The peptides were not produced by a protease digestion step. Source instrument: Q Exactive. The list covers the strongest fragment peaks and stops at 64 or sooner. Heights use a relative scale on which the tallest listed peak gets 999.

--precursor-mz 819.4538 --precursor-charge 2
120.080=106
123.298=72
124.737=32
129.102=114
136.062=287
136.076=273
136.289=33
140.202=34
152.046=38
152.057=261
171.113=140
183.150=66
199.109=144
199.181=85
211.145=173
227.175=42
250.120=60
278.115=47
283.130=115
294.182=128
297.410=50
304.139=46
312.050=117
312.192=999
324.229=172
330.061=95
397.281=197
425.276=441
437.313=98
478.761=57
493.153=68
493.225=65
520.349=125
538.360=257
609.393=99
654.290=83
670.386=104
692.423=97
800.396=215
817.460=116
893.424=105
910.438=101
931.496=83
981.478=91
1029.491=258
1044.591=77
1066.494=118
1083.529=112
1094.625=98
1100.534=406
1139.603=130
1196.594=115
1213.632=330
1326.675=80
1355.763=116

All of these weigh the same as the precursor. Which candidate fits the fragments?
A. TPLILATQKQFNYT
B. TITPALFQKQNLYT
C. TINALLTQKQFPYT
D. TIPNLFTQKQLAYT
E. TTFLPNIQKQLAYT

The answer is A. Matched b and y ions per candidate: 11 for A, 2 for B, 2 for C, 3 for D and 2 for E.

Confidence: 99%
Peak assignments: 283.130 is y2 +YT | 800.396 is y6 | 1029.491 is y8 +TQ | 1100.534 is y9 +A | 1213.632 is y10 +L | 199.109 is b2 +TP | 312.192 is b3 +L | 425.276 is b4 +I | 538.360 is b5 +L | 609.393 is b6 +A | 1355.763 is b12 | 654.290 is y5-H2O | 910.438 is y7-H2O | 1083.529 is y9-NH3 | 1196.594 is y10-NH3 | 294.182 is b3-H2O | 520.349 is b5-H2O | 692.423 is b7-H2O | 171.113 is a2 | 397.281 is a4 | 183.150 is int(PL-CO) | 199.181 is int(LI-CO) | 211.145 is int(PL) | 227.175 is int(LI) | 250.120 is int(NY-CO) | 278.115 is int(NY) | 324.229 is int(PLI) | 437.313 is int(PLIL) | 120.080 is immonium F | 136.076 is immonium Y